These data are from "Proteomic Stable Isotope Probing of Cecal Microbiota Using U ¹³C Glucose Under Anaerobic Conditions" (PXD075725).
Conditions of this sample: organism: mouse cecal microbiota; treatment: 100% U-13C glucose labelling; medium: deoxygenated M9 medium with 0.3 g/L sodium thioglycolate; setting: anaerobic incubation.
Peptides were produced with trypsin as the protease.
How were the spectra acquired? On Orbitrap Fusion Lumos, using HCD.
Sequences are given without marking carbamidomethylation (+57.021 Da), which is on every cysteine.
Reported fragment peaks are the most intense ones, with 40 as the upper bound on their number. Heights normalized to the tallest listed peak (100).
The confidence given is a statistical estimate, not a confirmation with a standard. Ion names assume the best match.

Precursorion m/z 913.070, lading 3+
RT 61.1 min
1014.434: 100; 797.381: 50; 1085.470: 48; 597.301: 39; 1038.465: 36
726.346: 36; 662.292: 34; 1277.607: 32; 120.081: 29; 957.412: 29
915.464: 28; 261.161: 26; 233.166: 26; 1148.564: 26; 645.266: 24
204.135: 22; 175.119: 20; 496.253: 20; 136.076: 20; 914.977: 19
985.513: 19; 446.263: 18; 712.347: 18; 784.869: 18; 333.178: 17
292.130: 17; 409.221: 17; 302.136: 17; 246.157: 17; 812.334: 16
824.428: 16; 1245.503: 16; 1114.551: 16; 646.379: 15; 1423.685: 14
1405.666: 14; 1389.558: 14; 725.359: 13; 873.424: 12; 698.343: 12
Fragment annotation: y1 +R 175.119; y2 +A 246.157; y3 +Y 409.221; y4 +S 496.253; y5 +T 597.301; y6 +E 726.346; y7 +A 797.381; y8 +C 957.412; y9 +G 1014.434; y10 +A 1085.470; y11 +C 1245.503; y13 +GS 1389.558; y15++ +FS 812.334; y19++ 1038.465; b6 662.292; b9 +PLL 985.513; b10 +E 1114.551; b6-NH3 645.266; FSG internal 292.130; AET internal 302.136; imm(F) 120.081; imm(Y) 136.076
Peptide matches: {"GSQFNQPLLEFSGSCAGCAETSYAR": 0.99}
Monoisotopic mass: 2736.1908 Da
Explained intensity: 65%
Bonds covered: 15 of 24
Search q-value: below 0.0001